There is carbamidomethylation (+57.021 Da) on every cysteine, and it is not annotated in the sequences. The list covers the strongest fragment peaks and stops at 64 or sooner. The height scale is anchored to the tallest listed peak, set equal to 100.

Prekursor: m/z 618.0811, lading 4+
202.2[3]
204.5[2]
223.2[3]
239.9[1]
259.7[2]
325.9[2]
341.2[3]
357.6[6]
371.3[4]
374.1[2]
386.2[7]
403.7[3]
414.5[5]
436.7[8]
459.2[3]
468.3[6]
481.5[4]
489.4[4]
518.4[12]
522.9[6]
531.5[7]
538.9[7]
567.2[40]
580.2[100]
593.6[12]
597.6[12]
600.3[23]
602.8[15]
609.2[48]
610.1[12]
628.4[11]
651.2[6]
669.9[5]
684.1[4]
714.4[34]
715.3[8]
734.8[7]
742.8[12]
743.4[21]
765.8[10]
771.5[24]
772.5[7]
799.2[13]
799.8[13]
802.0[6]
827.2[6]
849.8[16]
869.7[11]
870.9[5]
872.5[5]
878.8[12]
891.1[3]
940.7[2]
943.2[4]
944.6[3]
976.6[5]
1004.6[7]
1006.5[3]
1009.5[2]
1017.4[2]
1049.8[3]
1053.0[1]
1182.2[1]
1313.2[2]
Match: [Delta:H(2)C(2)]-KGDSSAEELKLATQLTGPVM[Oxidation]PVR
Reliability: toss-up
Observed mass: 2468.295 Da
Ions assigned: 259.7 is y4++, 371.3 is y3, 518.4 is y4, 567.2 is b16+++, 580.2 is b17-H2O+++, 600.3 is y5-NH3, 628.4 is b12++, 714.4 is y6, 715.3 is y6 M+1, 742.8 is b14++, 765.8 is b22+++, 771.5 is y7, 772.5 is y7 M+1, 799.8 is b15++, 849.8 is b16++, 869.7 is b17-H2O++, 872.5 is y8, 878.8 is b17++

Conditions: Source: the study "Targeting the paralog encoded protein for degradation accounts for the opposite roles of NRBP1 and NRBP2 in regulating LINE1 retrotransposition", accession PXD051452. The sample was prepared from Homo sapiens. Conditions of this sample: strain: MCF-7; material: cells; extract: immunoprecipitate, in-gel trypsin digest. Peptides were produced with trypsin as the protease. The fragment scans are low resolution (about ±0.5 m/z).